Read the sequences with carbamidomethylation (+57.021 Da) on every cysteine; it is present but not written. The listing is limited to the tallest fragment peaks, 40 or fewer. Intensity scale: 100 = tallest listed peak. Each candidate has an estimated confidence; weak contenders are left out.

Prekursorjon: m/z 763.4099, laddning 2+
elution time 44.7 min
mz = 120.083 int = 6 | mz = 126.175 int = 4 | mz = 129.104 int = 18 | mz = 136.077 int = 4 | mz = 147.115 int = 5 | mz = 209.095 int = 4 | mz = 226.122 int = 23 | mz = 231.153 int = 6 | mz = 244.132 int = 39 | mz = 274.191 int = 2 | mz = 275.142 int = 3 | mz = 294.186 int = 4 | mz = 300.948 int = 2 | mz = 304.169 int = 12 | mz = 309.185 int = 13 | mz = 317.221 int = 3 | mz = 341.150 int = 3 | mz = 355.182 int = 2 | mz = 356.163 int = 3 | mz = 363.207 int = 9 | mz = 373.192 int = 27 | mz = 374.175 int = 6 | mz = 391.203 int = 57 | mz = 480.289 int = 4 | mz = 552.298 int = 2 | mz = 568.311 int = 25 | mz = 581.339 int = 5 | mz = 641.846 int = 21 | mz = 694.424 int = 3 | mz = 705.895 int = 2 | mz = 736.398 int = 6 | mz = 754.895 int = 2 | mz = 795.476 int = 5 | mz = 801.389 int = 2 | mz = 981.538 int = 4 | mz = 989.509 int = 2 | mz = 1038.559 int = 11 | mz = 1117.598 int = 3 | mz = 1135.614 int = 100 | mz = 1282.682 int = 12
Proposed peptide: DKFPGGETLTYGLK (firm, 99%)
Mods: none
Molecular formula: C70H108N16O22
Theoretical neutral mass: 1524.7824 Da
Error: +15.0 ppm
Bonds covered: 11 of 13
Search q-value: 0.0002
Peak labels: 147.115: y1 | 317.221: y3 | 480.289: y4 | 581.339: y5 | 694.424: y6 | 795.476: y7 | 981.538: y9 | 1038.559: y10 | 1135.614: y11 | 568.311: y11²⁺ | 1282.682: y12 | 641.846: y12²⁺ | 705.895: y13²⁺ | 244.132: b2 | 391.203: b3 | 129.104: y1-H2O | 1117.598: y11-H2O | 226.122: b2-H2O | 373.192: b3-H2O | 374.175: b3-NH3 | 363.207: a3 | 754.895: prec-NH3²⁺ | 341.150: int(PGGE) | 120.083: F immonium | 136.077: Y immonium

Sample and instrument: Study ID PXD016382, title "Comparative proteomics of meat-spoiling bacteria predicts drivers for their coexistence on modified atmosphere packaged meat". Sample conditions: material: bacterial cells; medium: meat simulation medium; time: exponential growth phase. The sample was digested using trypsin. Which instrument and fragmentation? Q Exactive HF-X and HCD.